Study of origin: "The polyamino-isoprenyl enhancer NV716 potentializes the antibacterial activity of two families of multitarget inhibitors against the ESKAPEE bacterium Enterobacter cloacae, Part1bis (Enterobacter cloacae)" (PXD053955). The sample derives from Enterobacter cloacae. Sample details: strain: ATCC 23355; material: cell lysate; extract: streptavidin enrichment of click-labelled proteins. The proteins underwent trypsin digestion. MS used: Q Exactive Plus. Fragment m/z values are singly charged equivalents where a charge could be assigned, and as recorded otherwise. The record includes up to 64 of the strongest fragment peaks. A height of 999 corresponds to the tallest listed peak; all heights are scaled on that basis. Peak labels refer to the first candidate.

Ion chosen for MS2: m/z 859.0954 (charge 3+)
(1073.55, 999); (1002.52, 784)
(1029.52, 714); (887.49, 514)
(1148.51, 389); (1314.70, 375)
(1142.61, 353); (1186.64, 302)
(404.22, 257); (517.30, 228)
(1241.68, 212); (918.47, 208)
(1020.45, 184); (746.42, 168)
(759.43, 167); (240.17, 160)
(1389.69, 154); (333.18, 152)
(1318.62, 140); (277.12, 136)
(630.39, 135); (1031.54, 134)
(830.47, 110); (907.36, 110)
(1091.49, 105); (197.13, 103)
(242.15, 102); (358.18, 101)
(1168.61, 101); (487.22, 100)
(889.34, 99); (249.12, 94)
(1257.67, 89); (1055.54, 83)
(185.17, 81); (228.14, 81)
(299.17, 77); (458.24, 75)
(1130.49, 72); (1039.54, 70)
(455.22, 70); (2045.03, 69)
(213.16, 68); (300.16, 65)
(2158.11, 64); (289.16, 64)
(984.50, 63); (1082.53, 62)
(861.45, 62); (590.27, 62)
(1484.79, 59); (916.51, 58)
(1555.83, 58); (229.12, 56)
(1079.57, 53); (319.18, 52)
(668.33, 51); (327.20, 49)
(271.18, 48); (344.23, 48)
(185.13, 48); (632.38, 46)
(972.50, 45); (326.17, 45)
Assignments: 333.18 y3 +GEK, 404.22 y4 +A, 517.30 y5 +L, 630.39 y6 +I, 759.43 y7 +E, 830.47 y8 +A, 887.49 y9 +G, 1002.52 y10 +D, 1073.55 y11 +A, 1186.64 y12 +L, 1257.67 y13 +A, 1314.70 y14 +G, 1484.79 y16 +GI, 1555.83 y17 +A, 277.12 b2 +EF, 907.36 b8, 1020.45 b9 +I, 1091.49 b10 +A, 1148.51 b11 +G, 1318.62 b13 +IG, 984.50 y10-H2O, 1055.54 y11-H2O, 358.18 b3-H2O, 487.22 b4-H2O, 1130.49 b11-H2O, 249.12 a2, 185.13 IA internal, 228.14 GIG internal, 229.12 VE internal, 242.15 GIA internal, 299.17 GIAG internal, 300.16 VEA internal
Proposed sequence: EFVEAC[+57.0215]NGIAGIGALADGAEILAGEK
ID confidence: high
Mods: carbamidomethylation on C6
Elemental formula: C111H179N29O39S
Calculated mass: 2574.2636 Da
Precursor error: +0.3 ppm
Explained intensity: 63%
Bond coverage: 17 of 25
Precursor neutral mass: 2574.264 Da
Stretches of unproven order: E1-F2, V3-G8, G24-K26